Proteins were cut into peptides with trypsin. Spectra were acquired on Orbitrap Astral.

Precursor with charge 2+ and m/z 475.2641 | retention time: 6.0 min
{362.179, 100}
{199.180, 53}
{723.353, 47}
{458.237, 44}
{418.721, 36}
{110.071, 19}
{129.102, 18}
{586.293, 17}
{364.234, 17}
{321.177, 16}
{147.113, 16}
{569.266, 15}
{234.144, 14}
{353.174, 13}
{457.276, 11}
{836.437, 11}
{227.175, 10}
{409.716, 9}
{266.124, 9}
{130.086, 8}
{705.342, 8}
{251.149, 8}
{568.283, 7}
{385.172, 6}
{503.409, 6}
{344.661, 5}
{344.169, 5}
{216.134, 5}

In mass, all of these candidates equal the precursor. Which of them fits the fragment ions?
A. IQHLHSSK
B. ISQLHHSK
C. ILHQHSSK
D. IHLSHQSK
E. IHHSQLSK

Answer: C
Matched b and y ion counts: 6 for A, 4 for B, 11 for C, 7 for D and 5 for E.

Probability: 0.99
Annotation:
110.071,Imm-H
129.102,y1-H2O
130.086,y1-NH3
147.113,y1
199.180,a2
216.134,y2-H2O
227.175,b2
234.144,y2
251.149,internal LH
266.124,internal HQ
321.177,y3
353.174,y6-H2O++
362.179,y6++
364.234,b3
409.716,y7-H2O++
418.721,y7++
458.237,y4
568.283,y5-H2O
569.266,y5-NH3
586.293,y5
705.342,y6-H2O
723.353,y6
836.437,y7